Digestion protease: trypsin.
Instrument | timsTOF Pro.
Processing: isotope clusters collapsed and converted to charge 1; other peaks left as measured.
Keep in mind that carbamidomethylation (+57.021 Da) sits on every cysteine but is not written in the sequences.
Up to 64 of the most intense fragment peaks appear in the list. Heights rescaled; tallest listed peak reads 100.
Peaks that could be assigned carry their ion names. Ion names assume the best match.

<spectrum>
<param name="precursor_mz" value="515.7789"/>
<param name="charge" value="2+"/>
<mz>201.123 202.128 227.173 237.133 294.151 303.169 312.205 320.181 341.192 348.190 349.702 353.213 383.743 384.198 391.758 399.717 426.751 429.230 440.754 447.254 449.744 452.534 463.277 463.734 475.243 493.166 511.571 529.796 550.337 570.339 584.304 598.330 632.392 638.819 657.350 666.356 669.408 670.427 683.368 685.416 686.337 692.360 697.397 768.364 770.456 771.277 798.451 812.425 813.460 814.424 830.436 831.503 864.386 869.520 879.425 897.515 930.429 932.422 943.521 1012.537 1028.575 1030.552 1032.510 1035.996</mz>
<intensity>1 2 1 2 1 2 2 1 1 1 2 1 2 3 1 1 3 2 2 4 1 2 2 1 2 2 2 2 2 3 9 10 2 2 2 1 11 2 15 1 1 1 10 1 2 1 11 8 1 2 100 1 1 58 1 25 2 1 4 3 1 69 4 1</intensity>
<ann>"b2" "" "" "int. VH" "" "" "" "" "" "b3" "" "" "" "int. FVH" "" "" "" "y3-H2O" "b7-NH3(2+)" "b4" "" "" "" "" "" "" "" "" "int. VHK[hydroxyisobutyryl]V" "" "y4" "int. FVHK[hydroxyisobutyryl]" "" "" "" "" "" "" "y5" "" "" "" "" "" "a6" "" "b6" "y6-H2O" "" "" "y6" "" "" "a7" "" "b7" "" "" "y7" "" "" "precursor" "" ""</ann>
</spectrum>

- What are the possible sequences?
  {"SLFVHK[hydroxyisobutyryl]VD": "90%"}

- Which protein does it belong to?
  Protein NipSnap homolog 1 (Nipsnap1, O55125), residues 46 to 53.

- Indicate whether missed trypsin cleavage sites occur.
  Zero.

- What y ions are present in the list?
  y4, y5, y6 and y7.